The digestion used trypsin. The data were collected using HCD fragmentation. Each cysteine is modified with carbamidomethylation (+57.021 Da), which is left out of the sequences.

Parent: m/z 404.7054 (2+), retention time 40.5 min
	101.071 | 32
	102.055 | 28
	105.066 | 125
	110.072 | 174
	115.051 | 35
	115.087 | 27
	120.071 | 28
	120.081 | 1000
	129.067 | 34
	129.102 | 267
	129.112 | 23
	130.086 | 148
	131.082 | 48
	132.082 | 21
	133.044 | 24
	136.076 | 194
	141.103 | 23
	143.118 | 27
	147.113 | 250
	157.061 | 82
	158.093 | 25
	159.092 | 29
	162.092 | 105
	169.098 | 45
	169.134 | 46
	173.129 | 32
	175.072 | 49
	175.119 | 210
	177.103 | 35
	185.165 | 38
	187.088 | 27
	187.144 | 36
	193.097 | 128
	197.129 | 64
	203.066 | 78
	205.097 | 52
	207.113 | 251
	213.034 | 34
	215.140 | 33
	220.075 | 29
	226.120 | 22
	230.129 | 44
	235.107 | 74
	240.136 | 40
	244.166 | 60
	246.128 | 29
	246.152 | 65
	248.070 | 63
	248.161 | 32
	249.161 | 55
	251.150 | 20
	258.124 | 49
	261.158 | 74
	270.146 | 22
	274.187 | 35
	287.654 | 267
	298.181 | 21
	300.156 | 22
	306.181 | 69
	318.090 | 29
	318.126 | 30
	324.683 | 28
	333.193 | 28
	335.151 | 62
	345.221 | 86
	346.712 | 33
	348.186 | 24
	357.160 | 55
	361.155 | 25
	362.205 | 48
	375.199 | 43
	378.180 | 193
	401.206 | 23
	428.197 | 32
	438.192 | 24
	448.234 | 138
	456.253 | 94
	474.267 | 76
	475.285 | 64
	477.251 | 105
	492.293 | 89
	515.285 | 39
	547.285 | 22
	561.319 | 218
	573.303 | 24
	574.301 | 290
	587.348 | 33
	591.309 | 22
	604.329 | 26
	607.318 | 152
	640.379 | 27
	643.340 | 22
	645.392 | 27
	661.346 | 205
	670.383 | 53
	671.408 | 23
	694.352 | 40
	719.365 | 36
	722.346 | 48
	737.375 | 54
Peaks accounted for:
y1 147.113
y3 378.180
y4 477.251
y5 574.301
y5²⁺ 287.654
b2 235.107
y1-H2O 129.102
y1-NH3 130.086
y3-NH3 361.155
a2 207.113
internal-PVC 357.160
internal-PVCA 428.197
Imm-F 120.081
Imm-C(cam) 133.044
Shortlist: {"FSPVCAK": "probable"}
PTMs: only the fixed ones
Molecular formula: C36H57N9O10S
Precursor error: +1.7 ppm
Bonds covered: 4 of 6
Probably co-isolated: FGEITNK, 2+, precursor 404.71. Ions: b2 205.097, y2 261.158, y3 362.205, y4 475.285, y5 604.329, y6 661.346